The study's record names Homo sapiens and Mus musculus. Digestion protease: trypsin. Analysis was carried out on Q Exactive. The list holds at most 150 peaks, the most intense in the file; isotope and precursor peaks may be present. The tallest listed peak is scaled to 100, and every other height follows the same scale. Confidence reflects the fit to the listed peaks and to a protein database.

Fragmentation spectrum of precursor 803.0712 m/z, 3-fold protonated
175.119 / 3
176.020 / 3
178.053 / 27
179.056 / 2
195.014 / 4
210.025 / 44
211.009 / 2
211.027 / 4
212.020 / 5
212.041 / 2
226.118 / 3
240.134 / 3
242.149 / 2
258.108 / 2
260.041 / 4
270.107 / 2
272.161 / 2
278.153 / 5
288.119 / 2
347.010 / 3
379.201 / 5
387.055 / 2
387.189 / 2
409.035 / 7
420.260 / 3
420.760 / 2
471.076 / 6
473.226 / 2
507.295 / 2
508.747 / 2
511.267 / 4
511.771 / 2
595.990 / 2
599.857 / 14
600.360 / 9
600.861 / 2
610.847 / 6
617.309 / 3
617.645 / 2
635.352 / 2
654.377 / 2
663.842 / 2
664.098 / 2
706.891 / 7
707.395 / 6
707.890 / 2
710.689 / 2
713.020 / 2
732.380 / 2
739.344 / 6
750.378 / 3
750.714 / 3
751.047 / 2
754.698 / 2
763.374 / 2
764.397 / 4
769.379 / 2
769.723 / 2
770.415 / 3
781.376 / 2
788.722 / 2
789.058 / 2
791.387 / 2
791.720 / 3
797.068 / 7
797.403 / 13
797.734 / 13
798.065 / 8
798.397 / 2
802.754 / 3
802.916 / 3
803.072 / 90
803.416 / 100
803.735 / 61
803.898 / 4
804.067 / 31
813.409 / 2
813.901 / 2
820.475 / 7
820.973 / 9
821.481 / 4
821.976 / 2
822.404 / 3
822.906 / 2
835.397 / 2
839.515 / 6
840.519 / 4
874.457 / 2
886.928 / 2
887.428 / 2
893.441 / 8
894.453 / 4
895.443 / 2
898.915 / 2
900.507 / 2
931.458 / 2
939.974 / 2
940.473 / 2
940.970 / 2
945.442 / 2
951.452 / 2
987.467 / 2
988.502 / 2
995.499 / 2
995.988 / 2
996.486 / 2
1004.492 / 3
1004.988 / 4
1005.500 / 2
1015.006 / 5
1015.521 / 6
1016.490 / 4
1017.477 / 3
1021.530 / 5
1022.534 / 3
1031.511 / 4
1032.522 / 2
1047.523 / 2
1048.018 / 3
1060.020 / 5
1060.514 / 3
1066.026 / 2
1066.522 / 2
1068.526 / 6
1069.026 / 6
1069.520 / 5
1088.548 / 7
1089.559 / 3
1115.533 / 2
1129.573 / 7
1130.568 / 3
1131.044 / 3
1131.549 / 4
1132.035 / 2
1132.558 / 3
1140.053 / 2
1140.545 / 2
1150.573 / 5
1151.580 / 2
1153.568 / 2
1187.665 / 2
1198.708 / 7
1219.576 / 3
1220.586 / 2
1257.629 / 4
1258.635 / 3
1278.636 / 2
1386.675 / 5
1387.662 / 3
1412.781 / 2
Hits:
#1 TGIQEMREALQEKEEQKTMK - 0.99
Mods: none
Elemental formula: C99H171N29O36S2
Theoretical neutral mass: 2406.1883 Da
Bond coverage: 18 of 19
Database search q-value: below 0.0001
Order not shown by the fragments: R7-E8
Interpreted peaks:
- 272.16: b3
- 278.15: y2
- 379.20: y3
- 473.23: b8^2
- 507.30: y4
- 508.75: b9^2
- 511.27: y8^2
- 511.77: y8^2 13C
- 635.35: y5
- 750.38: y18^3
- 750.71: y18^3 13C
- 751.05: y18^3 13C2
- 764.40: y6
- 797.07: precursor-H2O^3
- 797.40: precursor-NH3^3
- 797.73: precursor-NH3^3 13C
- 798.07: precursor-NH3^3 13C2
- 798.40: precursor-NH3^3 13C3
- 803.07: precursor^3
- 813.41: b14-H2O^2
- 822.40: b14^2
- 822.91: b14^2 13C
- 874.46: y14^2
- 886.93: b15^2
- 887.43: b15^2 13C
- 893.44: y7
- 931.46: y15-NH3^2
- 939.97: y15^2
- 940.47: y15^2 13C
- 940.97: y15^2 13C2
- 945.44: b8
- 995.50: y16-H2O^2
- 995.99: y16-NH3^2
- 996.49: y16-NH3^2 13C
- 1004.49: y16^2
- 1004.99: y16^2 13C
- 1015.01: b17^2
- 1016.49: b9
- 1021.53: y8
- 1022.53: y8 13C
- 1060.02: y17-NH3^2
- 1060.51: y17-NH3^2 13C
- 1068.53: y17^2
- 1069.03: y17^2 13C
- 1069.52: y17^2 13C2
- 1129.57: b10
- 1130.57: b10 13C
- 1131.04: b19^2
- 1131.55: b19^2 13C
- 1150.57: y9
- 1151.58: y9 13C
- 1153.57: y19^2
- 1257.63: b11
- 1258.64: b11 13C
- 1278.64: y10
- 1386.68: b12
Further peaks fit a co-eluting peptide: ASEVMGPVEAAPEYR, charge 2, m/z 803.38; its peaks: y1 175.12, b3 288.12, b4 387.19, y7 835.40, y9 1031.51, y11 1219.58